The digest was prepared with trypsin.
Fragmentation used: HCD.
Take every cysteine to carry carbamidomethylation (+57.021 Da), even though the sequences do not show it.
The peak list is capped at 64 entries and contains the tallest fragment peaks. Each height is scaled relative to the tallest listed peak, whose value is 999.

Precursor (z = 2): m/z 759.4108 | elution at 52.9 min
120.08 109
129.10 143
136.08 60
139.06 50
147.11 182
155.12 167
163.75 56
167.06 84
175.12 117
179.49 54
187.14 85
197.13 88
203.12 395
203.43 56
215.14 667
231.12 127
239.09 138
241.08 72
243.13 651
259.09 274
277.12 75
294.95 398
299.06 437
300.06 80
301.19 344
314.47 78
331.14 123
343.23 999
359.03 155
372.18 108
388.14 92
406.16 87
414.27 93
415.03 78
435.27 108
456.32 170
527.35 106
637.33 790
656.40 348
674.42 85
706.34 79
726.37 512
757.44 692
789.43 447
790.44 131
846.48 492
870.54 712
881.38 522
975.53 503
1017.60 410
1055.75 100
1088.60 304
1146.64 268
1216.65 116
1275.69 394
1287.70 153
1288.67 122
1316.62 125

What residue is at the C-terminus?
It is lysine (K).

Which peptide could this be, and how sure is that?
1. IEQ[Deamidated]EFLTEALPVK (prob. 0.99)

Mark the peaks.
120.08 [imm F], 129.10 [y1-H2O], 147.11 [y1], 197.13 [internal PV], 215.14 [a2], 241.08 [internal EQ[Deamidated]-H2O], 243.13 [b2], 259.09 [internal EQ[Deamidated]], 277.12 [internal EF], 343.23 [y3], 372.18 [b3], 406.16 [internal Q[Deamidated]EF], 456.32 [y4], 527.35 [y5], 656.40 [y6], 757.44 [y7], 870.54 [y8], 1017.60 [y9], 1146.64 [y10], 1275.69 [y11]

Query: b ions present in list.
b2 and b3.